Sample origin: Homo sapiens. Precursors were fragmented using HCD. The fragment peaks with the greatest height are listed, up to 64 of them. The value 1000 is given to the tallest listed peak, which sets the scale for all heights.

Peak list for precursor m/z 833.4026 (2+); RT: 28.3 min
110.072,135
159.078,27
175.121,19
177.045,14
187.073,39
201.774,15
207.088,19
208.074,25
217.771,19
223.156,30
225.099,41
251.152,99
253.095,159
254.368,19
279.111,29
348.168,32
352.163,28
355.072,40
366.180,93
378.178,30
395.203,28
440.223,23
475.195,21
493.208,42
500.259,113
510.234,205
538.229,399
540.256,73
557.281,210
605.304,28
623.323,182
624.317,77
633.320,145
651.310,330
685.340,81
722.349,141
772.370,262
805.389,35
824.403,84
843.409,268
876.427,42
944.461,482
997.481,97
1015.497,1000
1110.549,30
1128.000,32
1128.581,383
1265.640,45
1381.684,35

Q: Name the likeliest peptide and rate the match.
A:
* DAVDHLATASQGPGGGGR 99%

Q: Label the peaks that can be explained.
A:
110.07,imm(H)
159.08,a2
175.12,y1
187.07,b2
223.16,internal HL-CO
225.10,internal DH-CO
251.15,internal HL
253.10,internal DH
352.16,internal VDH
366.18,internal DHL
378.18,y9-NH3++
500.26,y6
510.23,a5
538.23,b5
540.26,y7-NH3
557.28,y7
624.32,y14-H2O++
633.32,y14++
651.31,b6
685.34,y8
722.35,b7
772.37,y9
805.39,b8-H2O
824.40,precursor-H2O++
843.41,y10
876.43,b9-H2O
944.46,y11
997.48,y12-H2O
1015.50,y12
1128.58,y13
1265.64,y14

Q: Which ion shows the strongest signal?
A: It is y12 at m/z 1015.497: the last 12 residues (ATASQGPGGGGR), charge 1+.